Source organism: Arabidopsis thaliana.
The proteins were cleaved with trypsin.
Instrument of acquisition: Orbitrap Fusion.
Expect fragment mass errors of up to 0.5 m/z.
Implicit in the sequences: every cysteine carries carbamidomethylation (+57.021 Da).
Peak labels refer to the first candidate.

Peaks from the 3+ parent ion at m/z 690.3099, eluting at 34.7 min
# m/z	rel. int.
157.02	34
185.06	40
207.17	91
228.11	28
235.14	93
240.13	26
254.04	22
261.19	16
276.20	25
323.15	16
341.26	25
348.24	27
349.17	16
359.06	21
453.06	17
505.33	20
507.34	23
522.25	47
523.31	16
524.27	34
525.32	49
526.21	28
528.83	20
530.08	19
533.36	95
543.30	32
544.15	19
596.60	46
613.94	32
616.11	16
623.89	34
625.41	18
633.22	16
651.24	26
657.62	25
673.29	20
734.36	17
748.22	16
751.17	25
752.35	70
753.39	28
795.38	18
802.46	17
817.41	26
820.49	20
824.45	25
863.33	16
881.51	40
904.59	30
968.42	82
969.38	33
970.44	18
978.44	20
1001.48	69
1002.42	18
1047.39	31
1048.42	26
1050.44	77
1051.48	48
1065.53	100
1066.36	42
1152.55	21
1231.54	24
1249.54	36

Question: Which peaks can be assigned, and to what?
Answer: 261.19 y2 +NK; 522.25 y4 +NM(+15.99); 651.24 y5 +E; 752.35 y6 +T; 881.51 y7 +E; 968.42 y8 +S; 1065.53 y9 +P; 533.36 y9²⁺; 1152.55 y10 +S; 1249.54 y11 +P; 625.41 y11²⁺; 235.14 b2 +SF; 348.24 b3 +I; 820.49 b8; 633.22 y5-H2O; 734.36 y6-H2O; 863.33 y7-H2O; 1231.54 y11-H2O; 795.38 y15-H2O²⁺; 802.46 b8-H2O; 207.17 a2; 523.31 y4 13C; 753.39 y6 13C; 969.38 y8 13C; 1066.36 y9 13C

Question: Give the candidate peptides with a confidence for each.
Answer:
- SFINPSSSPSPSETENM(+15.99)NK: 99%

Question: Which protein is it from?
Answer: Ribonuclease J (RNJ, Q84W56), residues 763 to 781; the same sequence is also encoded elsewhere (other genes: 1).

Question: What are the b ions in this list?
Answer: b2, b3 and b8.